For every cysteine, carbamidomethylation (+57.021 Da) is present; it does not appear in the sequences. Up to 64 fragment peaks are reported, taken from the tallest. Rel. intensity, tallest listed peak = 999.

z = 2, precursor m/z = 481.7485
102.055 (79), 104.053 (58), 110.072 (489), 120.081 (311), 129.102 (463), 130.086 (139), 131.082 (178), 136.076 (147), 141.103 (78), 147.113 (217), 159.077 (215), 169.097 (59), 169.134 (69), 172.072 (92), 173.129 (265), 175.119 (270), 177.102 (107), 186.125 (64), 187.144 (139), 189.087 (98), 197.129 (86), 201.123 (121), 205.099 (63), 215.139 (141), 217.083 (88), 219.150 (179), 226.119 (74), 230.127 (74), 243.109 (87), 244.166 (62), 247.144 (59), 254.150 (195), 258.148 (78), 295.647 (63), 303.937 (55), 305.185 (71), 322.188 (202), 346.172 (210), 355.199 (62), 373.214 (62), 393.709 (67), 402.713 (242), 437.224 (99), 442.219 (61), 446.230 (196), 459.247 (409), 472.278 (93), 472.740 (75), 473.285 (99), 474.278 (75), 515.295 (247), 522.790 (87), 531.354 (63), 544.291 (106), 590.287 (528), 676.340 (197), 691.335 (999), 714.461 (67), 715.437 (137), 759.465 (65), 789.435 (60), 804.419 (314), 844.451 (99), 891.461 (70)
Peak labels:
- Imm-M, 104.053
- Imm-H, 110.072
- Imm-F, 120.081
- a2, 131.082
- b2, 159.077
- SL-CO internal, 173.129
- y1, 175.119
- LT-CO internal, 187.144
- LT-H2O internal, 197.129
- SL internal, 201.123
- LT internal, 215.139
- a3, 244.166
- b3-H2O, 254.150
- y4++, 295.647
- y2, 322.188
- y5++, 346.172
- b4-H2O, 355.199
- y6-H2O++, 393.709
- y6++, 402.713
- y7-H2O++, 437.224
- y3-NH3, 442.219
- y7++, 446.230
- y3, 459.247
- precursor-H2O++, 472.740
- y4, 590.287
- y5, 691.335
- y6, 804.419
- y7, 891.461
Putative peptide: ASLTMHFR, probability 0.99
Chemical formula: C42H67N13O11S; Calculated monoisotopic mass: 961.4804 Da; Precursor error: +2.2 ppm; Intensity explained: 61%; Bond coverage: 7 of 7; Protein: Synemin (Synm, Q70IV5); Residues: 160-167; Species: Mus musculus; Neutral mass: 961.482 Da; Cleavage: one end was not made by the enzyme

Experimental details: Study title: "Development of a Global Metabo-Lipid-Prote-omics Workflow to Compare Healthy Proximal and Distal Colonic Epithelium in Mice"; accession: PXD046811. The sample was prepared from Mus musculus. Proteins were subjected to digestion with trypsin. Fragmentation was carried out by HCD, with Q Exactive HF-X as the instrument.